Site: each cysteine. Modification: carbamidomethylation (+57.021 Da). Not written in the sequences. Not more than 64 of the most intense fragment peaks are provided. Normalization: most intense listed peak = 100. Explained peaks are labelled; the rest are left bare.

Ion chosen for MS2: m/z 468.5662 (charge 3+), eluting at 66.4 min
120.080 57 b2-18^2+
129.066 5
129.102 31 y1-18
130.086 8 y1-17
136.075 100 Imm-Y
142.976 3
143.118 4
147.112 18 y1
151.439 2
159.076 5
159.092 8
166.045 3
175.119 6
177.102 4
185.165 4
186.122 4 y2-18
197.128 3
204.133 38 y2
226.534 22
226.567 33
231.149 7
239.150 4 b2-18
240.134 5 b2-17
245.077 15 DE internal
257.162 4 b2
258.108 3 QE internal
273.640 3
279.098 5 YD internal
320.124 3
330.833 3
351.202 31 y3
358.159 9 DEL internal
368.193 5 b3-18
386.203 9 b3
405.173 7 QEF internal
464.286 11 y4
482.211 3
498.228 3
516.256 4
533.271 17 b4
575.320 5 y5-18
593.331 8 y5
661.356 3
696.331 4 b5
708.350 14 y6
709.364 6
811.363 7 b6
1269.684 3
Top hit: KQEFYDELFGK - very high
Molecular formula: C66H94N14O20 | Theoretical neutral mass: 1402.6769 Da | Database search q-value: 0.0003 | Source protein: 2-C-methyl-D-erythritol 2,4-cyclodiphosphate synthase (ispF, A0AAE5XCH9) | Location: 22-32 | Taxon: Fervidobacterium changbaicum | Specificity: one end was not made by the enzyme

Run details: Sample source (organism): Fervidobacterium changbaicum. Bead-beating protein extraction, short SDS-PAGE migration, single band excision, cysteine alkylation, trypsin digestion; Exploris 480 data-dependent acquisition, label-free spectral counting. The sample: strain: CBS-1; genome: CP026721. The proteins underwent trypsin digestion. The mass spectrometer used for acquisition was Orbitrap Exploris 480.